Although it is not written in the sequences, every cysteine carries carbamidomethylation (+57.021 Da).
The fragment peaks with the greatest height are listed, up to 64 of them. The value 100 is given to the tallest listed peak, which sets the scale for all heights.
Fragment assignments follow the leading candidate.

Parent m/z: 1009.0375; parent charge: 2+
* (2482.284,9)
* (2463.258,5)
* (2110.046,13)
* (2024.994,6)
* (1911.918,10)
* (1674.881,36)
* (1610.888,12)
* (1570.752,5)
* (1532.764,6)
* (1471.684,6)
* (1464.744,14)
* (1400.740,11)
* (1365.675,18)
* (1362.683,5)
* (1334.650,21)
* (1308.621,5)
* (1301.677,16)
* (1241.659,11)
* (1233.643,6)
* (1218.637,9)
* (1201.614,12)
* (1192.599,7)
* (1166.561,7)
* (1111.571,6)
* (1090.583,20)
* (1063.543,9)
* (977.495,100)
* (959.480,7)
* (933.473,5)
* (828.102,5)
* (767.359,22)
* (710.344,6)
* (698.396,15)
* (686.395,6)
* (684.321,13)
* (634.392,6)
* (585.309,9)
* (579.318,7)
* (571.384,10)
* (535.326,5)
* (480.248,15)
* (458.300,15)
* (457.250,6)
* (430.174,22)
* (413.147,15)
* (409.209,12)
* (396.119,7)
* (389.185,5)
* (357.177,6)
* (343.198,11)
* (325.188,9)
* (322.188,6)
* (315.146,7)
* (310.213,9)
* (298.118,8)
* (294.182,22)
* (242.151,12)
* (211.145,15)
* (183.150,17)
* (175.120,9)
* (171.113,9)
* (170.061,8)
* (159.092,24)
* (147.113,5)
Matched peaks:
- y1, 147.113
- b2, 171.113
- internal PI-CO, 183.150
- internal PI, 211.145
- b3, 242.151
- y2, 294.182
- internal PIV, 310.213
- b4-H2O, 325.188
- b4, 343.198
- internal M[Oxidation]QL, 389.185
- y3, 409.209
- internal PIVM[Oxidation], 457.250
- y4, 480.248
- b6-H2O, 535.326
- internal PIVM[Oxidation]Q, 585.309
- b7-H2O, 634.392
- internal PIVM[Oxidation]QL, 698.396
- y7, 767.359
- y9-H2O, 959.480
- y9, 977.495
- y10, 1090.583
- y11-NH3, 1201.614
- y11, 1218.637
- y12-CH4SO, 1301.677
- y12, 1365.675
- y13-CH4SO, 1400.740
- y13, 1464.744
- y15-CH4SO, 1610.888
- y15, 1674.881
Proposed peptide: LGATPIVM[Oxidation]QLPIGTEADFK
Confidence: 99%
Precursor mass error: +0.1 ppm; Intensity explained: 59%; Cleavages seen: 13 of 18; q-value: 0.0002; Residues whose order the peaks leave open: L1-G2, P5-I6, P11-I12, G13-E15

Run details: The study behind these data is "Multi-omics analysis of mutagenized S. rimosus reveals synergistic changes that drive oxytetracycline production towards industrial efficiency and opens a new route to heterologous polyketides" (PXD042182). Material from Streptomyces rimosus subsp. rimosus was analysed. Recorded for this sample: material: cells. The proteins were cleaved with trypsin. Instrument | Q Exactive HF. Peaks come from MaxQuant's processed lists, in which most multiply charged fragments are given as 1+.